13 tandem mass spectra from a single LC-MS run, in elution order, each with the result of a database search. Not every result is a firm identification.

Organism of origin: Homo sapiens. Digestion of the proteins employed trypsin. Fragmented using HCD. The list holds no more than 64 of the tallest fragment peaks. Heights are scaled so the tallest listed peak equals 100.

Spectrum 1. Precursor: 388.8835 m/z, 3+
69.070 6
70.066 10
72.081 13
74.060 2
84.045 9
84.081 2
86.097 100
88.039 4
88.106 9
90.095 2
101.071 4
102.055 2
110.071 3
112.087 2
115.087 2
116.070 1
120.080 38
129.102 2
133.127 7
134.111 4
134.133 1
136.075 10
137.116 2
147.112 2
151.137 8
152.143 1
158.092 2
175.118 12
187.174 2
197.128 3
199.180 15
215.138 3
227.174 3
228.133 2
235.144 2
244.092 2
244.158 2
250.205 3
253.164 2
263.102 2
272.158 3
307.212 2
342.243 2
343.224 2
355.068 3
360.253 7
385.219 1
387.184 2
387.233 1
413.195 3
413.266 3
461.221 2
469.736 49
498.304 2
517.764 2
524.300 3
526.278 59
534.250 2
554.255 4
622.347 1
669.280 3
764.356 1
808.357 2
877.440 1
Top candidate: ILLRDSYER (0.99)
Explained intensity: 62%
Labelled peaks:
84.045,immonium E-H2O
86.097,immonium L/I
88.039,immonium D
102.055,immonium E
112.087,immonium R-NH3
136.075,immonium Y
158.092,y1-NH3
175.118,y1
199.180,a2
227.174,b2
385.219,LRD internal
413.195,y6^2+
461.221,y7-NH3^2+
469.736,y7^2+
498.304,LLRD internal
517.764,y8-NH3^2+
526.278,y8^2+
554.255,y4
669.280,y5
808.357,y6-NH3

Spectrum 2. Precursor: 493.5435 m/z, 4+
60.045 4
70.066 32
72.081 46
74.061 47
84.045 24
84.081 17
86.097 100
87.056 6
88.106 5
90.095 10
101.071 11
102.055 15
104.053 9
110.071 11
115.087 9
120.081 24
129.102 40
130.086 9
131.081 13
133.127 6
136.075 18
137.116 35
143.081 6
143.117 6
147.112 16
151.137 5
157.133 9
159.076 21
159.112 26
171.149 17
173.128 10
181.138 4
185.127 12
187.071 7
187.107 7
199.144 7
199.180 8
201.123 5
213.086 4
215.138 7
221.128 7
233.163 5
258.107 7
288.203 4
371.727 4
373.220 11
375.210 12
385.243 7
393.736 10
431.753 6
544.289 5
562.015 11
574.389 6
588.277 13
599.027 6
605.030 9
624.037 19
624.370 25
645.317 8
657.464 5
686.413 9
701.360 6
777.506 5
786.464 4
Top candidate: TGEALKTEENKIKVVALK (0.90)
Explained intensity: 50%
Labelled peaks:
72.081,immonium V
74.061,y1^2+
84.045,immonium E-H2O
84.081,immonium K-NH3
86.097,immonium L/I
87.056,immonium N
102.055,immonium E
129.102,y1-H2O
130.086,y1-NH3
131.081,a2
147.112,y1
159.076,b2
258.107,GEA internal
562.015,y15^3+
605.030,y16^3+
624.037,y17^3+
624.370,y17^3+ iso1
657.464,y6
686.413,y12^2+

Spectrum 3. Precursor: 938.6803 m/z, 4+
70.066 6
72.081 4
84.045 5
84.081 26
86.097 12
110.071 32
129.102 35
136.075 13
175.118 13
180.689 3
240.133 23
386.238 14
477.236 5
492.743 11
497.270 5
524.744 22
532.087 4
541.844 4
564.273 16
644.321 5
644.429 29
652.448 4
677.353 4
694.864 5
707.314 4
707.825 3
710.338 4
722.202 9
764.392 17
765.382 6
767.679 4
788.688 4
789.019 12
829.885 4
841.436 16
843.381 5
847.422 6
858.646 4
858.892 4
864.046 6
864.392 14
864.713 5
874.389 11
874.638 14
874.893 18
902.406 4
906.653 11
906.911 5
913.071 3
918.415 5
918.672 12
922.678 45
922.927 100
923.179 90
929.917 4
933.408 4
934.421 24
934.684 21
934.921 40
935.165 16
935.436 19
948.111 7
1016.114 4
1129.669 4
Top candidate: KEKEEEELFPESERPEMLSEQEHM[+15.9949]SISGSSAR (0.80); alternatively KEKEEEELFPESERPEM[+15.9949]LSEQEHMSISGSSAR (0.05)
The peaks do not settle the modification site.
Labelled peaks, assuming the first:
70.066,immonium P
84.045,immonium E-H2O
84.081,immonium K-NH3
86.097,immonium L/I
110.071,immonium H
175.118,y1
240.133,b2-H2O
386.238,b3
477.236,y5
492.743,y10-CH4SO^2+
497.270,b4-H2O
524.744,y10^2+
564.273,y6
644.321,b5
677.353,y7
764.392,y8
788.688,y21^3+
847.422,y9-CH4SO
864.046,y23^3+
874.389,y16-H2O^2+
874.893,y16-H2O^2+ iso1
902.406,b7
906.653,y31^4+
906.911,y31^4+ iso1
913.071,y24^3+
922.678,precursor-CH4SO^4+
922.927,precursor-CH4SO^4+ iso1
923.179,precursor-CH4SO^4+ iso2
934.421,precursor-NH3^4+

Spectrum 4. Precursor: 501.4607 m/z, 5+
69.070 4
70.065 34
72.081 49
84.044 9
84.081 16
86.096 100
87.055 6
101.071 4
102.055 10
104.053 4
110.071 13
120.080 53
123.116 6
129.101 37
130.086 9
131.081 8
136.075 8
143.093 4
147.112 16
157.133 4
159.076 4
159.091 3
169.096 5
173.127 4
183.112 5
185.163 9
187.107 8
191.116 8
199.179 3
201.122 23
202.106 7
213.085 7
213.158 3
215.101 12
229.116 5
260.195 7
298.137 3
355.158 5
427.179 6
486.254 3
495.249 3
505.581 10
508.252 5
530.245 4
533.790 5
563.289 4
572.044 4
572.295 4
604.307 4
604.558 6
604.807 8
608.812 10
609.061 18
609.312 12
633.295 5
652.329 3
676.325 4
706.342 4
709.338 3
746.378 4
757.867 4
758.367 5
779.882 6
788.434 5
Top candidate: AFREEAIKFSEEQRFNNFLK (0.90)
Explained intensity: 44%
Labelled peaks:
84.044,immonium E-H2O
84.081,immonium K-NH3
86.096,immonium L/I
87.055,immonium N
101.071,immonium Q
102.055,immonium E
120.080,immonium F
129.101,y1-H2O
130.086,y1-NH3
147.112,y1
191.116,a2
260.195,y2
533.790,y8^2+
633.295,b5
706.342,y11^2+
779.882,y12^2+

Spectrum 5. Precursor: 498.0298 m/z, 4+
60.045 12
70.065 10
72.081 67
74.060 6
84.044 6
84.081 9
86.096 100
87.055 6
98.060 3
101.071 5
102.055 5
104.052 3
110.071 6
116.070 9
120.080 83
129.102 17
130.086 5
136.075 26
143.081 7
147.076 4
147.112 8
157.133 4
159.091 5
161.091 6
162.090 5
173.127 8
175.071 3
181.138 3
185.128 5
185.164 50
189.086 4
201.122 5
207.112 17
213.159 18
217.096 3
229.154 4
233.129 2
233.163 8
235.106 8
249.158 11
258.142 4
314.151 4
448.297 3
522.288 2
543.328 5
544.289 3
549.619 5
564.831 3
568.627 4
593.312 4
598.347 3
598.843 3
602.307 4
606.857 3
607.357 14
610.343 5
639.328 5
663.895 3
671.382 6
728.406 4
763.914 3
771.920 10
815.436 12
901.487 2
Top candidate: VLFSSNGGVVKGFKFFQK (0.90)
Explained intensity: 69%
Labelled peaks:
60.045,immonium S
72.081,immonium V
74.060,y1^2+
84.044,immonium Q-NH3
84.081,immonium K-NH3
86.096,immonium L/I
87.055,immonium N
101.071,immonium Q
120.080,immonium F
129.102,y1-H2O
130.086,y1-NH3
147.076,SS-CO internal
147.112,y1
175.071,SS internal
185.164,a2
207.112,FS-CO internal
213.159,b2
217.096,FS-H2O internal
235.106,FS internal
258.142,y2-NH3
564.831,y9^2+
671.382,y12^2+
728.406,y13^2+
771.920,y14^2+
815.436,y15^2+
901.487,y7

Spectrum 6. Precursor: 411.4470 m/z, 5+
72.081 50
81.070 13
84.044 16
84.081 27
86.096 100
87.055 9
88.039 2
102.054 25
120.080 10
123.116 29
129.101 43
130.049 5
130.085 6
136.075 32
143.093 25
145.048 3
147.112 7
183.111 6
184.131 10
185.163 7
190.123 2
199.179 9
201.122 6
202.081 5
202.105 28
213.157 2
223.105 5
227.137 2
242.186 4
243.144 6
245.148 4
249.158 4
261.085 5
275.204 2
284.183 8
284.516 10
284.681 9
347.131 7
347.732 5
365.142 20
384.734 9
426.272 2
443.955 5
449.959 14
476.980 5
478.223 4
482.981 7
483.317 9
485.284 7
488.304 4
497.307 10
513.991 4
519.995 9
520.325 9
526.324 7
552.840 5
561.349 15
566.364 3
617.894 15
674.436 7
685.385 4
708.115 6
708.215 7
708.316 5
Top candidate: NSYLEVLLKLADKYKKK (0.99)
Explained intensity: 62%
Labelled peaks:
72.081,immonium V
84.044,immonium E-H2O
84.081,immonium K-NH3
86.096,immonium L/I
87.055,a1
88.039,immonium D
102.054,immonium E
129.101,y1-H2O
130.085,y1-NH3
136.075,immonium Y
147.112,y1
185.163,VL-CO internal
202.081,b2
213.157,VL internal
242.186,LK internal
275.204,y2
347.131,b3-H2O
347.732,y5^2+
365.142,b3
449.959,y11^3+
478.223,b4
482.981,y12^3+
483.317,y12^3+ iso1
488.304,y8-H2O^2+
497.307,y8^2+
552.840,y9-NH3^2+
561.349,y9^2+
566.364,y4
617.894,y10^2+
674.436,y11^2+

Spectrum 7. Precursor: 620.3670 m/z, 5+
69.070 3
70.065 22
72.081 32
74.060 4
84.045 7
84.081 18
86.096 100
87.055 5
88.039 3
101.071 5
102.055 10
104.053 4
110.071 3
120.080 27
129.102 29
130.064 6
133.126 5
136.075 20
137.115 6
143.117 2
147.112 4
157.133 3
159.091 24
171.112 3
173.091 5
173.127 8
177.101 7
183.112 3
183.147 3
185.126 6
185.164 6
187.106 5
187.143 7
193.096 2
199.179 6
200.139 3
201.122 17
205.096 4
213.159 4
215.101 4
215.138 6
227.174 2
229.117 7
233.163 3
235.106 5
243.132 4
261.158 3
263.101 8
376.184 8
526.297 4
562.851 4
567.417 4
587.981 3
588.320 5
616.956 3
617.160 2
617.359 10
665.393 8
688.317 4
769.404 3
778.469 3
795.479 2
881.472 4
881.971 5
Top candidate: KLVLILNKSDLVPKENLESWLNYLKK (0.90)
Explained intensity: 69%
Labelled peaks:
70.065,immonium P
72.081,immonium V
74.060,y1^2+
84.045,immonium E-H2O
84.081,immonium K-NH3
86.096,immonium L/I
87.055,immonium N
88.039,immonium D
102.055,immonium E
129.102,y1-H2O
136.075,immonium Y
147.112,y1
159.091,immonium W
185.164,LV-CO internal
199.179,LI-CO internal
201.122,DL-CO internal
213.159,LV internal
215.138,LE-CO internal
227.174,LI internal
229.117,DL internal
243.132,LE internal
526.297,y8^2+
562.851,b10^2+
567.417,b5
587.981,y14^3+
588.320,y14^3+ iso1
616.956,precursor-NH3^5+
617.160,precursor-NH3^5+ iso1
665.393,y5
778.469,y6
881.472,y14^2+
881.971,y14^2+ iso1

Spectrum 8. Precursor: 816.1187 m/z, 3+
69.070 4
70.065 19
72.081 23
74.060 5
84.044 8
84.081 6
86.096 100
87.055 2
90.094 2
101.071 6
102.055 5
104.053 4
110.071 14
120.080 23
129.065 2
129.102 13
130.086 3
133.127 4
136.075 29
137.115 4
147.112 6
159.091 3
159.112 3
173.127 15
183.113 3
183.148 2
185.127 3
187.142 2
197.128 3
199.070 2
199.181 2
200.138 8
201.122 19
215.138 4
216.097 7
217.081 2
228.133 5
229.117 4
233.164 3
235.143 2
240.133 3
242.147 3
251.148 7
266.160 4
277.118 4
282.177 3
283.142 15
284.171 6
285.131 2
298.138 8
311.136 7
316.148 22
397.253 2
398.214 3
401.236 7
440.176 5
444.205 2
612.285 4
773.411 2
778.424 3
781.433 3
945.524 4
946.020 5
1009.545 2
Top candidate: ISDIQSQLEKLIEKNYFLHK (0.90)
Explained intensity: 72%
Labelled peaks:
74.060,y1^2+
84.044,immonium E-H2O
84.081,immonium K-NH3
86.096,immonium L/I
87.055,immonium N
101.071,immonium Q
102.055,immonium E
110.071,immonium H
120.080,immonium F
129.102,y1-H2O
130.086,y1-NH3
136.075,immonium Y
147.112,y1
173.127,a2
183.113,b2-H2O
201.122,b2
216.097,QS internal
229.117,DI internal
242.147,IQ internal
251.148,LH internal
266.160,y2-H2O
283.142,YF-CO internal
284.171,y2
298.138,b3-H2O
311.136,YF internal
316.148,b3
397.253,y3
398.214,FLH internal
444.205,SDIQ internal
781.433,y12^2+
945.524,y15^2+
946.020,y15^2+ iso1
1009.545,y16^2+

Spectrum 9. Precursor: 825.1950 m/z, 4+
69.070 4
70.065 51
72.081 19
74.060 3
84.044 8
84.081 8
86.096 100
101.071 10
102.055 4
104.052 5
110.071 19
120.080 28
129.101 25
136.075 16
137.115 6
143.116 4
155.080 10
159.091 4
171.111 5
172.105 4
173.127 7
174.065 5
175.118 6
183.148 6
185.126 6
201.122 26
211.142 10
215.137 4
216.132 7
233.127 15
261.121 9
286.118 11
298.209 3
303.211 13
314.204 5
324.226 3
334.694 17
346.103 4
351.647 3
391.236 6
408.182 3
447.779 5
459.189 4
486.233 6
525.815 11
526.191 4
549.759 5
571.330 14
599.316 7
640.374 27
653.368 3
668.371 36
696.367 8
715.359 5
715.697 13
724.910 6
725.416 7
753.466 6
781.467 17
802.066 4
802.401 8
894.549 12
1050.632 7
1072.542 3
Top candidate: RFPVAPLIPYPLITKEDINAIEMEEDKR (0.90)
Explained intensity: 58%
Labelled peaks:
70.065,immonium P
72.081,immonium V
74.060,immonium T
84.044,immonium E-H2O
84.081,immonium K-NH3
86.096,immonium L/I
102.055,immonium E
104.052,immonium M
120.080,immonium F
136.075,immonium Y
143.116,VA-CO internal
171.111,VA internal
175.118,y1
183.148,PL-CO internal
185.126,AI internal
211.142,PL internal
215.137,IT internal
233.127,PY-CO internal
261.121,PY internal
303.211,y2
324.226,PLI internal
334.694,b6^2+
391.236,b7^2+
447.779,b8^2+
571.330,b5
715.359,y18^3+
753.466,a7
781.467,b7
802.066,y20^3+
802.401,y20^3+ iso1
894.549,b8
1072.542,y18^2+

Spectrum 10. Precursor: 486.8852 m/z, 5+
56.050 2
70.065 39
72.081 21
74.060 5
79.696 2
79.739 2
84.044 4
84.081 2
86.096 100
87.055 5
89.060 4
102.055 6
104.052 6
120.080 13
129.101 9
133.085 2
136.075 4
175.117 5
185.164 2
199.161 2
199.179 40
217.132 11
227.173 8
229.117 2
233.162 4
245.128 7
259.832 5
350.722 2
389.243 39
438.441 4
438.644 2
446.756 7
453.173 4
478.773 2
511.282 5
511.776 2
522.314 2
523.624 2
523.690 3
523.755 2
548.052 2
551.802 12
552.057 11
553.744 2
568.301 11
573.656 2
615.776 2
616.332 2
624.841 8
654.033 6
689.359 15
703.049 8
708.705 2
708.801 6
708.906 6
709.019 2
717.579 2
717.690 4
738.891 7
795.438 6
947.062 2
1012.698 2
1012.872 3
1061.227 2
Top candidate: LIPFLEKLVELNEDVRPHIR (0.99)
Explained intensity: 75%
Labelled peaks:
70.065,immonium P
72.081,immonium V
84.044,immonium E-H2O
84.081,immonium K-NH3
86.096,immonium L/I
87.055,immonium N
102.055,immonium E
120.080,immonium F
175.117,y1
199.179,a2
217.132,PF-CO internal
227.173,b2
229.117,VE internal
245.128,PF internal
259.832,y6^3+
389.243,y6^2+
446.756,y7^2+
511.282,y8^2+
522.314,y4
568.301,y9^2+
616.332,y15^3+
624.841,y10^2+
654.033,y16^3+
689.359,y11^2+
703.049,y17^3+
738.891,y12^2+
795.438,y13^2+

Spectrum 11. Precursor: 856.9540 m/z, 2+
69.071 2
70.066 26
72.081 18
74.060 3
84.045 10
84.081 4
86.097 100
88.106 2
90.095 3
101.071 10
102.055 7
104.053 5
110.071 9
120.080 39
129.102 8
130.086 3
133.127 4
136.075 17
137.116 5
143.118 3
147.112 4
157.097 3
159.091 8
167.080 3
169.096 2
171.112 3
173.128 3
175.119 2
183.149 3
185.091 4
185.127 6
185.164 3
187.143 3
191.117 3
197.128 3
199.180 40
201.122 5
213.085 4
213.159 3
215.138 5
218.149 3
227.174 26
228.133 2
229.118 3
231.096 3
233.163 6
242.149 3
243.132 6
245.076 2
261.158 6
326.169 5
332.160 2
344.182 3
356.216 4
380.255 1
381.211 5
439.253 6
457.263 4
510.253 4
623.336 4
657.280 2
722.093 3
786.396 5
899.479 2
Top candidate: LLETIDQ[+0.9840]LYLEYAK (0.95)
Explained intensity: 61%
Labelled peaks:
74.060,immonium T
84.045,immonium E-H2O
84.081,immonium K-NH3
86.097,immonium L/I
102.055,immonium E
129.102,y1-H2O
130.086,y1-NH3
136.075,immonium Y
147.112,y1
187.143,TI-CO internal
197.128,TI-H2O internal
199.180,a2
201.122,y2-NH3
213.085,ET-H2O internal
215.138,TI internal
218.149,y2
227.174,b2
229.118,ID internal
231.096,ET internal
243.132,LE internal
245.076,DQ[+0.9840] internal
326.169,LET-H2O internal
344.182,LET internal
356.216,b3
381.211,y3
439.253,b4-H2O
457.263,b4
510.253,y4
623.336,y5
786.396,y6
899.479,y7

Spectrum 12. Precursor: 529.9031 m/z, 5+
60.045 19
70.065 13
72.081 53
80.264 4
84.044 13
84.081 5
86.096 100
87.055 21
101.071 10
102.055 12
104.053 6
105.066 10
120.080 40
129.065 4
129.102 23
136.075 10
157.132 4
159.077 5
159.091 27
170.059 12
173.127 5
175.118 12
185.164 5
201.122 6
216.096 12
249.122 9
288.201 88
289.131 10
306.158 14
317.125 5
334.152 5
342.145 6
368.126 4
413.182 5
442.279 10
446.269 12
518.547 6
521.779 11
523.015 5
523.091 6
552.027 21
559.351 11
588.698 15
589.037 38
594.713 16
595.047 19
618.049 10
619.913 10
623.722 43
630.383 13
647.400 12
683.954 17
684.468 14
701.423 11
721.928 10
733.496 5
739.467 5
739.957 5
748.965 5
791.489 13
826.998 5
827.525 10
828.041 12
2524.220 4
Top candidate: WFEENASQSTVKVLIRLLKDLR (0.99)
Explained intensity: 62%
Labelled peaks:
60.045,immonium S
72.081,immonium V
84.044,immonium E-H2O
84.081,immonium K-NH3
86.096,immonium L/I
87.055,immonium N
101.071,immonium Q
102.055,immonium E
120.080,immonium F
159.077,AS internal
159.091,immonium W
173.127,TV-CO internal
175.118,y1
201.122,TV internal
216.096,SQ internal
288.201,y2
306.158,a2
334.152,b2
523.015,y13^3+
552.027,y14^3+
594.713,y15^3+
595.047,y15^3+ iso1
619.913,y10^2+
623.722,y16^3+
647.400,y17^3+
683.954,y11^2+
733.496,y12^2+

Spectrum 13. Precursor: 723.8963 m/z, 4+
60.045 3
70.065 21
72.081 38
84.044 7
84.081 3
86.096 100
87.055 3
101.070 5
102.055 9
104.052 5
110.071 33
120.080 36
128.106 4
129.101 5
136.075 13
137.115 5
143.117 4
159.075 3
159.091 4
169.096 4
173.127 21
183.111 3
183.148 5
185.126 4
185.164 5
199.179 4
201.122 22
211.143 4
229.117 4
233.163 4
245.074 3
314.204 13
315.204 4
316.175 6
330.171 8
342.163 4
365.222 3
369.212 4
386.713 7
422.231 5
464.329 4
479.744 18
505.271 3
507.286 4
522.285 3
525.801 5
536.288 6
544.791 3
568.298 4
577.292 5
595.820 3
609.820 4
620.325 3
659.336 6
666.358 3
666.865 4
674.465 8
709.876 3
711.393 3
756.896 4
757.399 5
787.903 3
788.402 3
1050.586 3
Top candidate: ARFFHLADLFLSSSHLPAYLVAAFAK (0.99)
Explained intensity: 71%
Labelled peaks:
60.045,immonium S
70.065,immonium P
72.081,immonium V
84.081,immonium K-NH3
86.096,immonium L/I
110.071,immonium H
120.080,immonium F
129.101,y1-H2O
136.075,immonium Y
169.096,PA internal
183.111,y3^2+
183.148,LP-CO internal
185.126,LA internal
201.122,y2-NH3
211.143,LP internal
229.117,DL internal
330.171,b5^2+
386.713,b6^2+
422.231,b7^2+
479.744,b8^2+
507.286,y5
522.285,b4
525.801,y10^2+
536.288,b9^2+
577.292,b15^3+
609.820,b10^2+
659.336,b5
666.358,b11^2+
666.865,b11^2+ iso1
709.876,b12^2+
787.903,b14-H2O^2+
788.402,b14-NH3^2+
1050.586,y10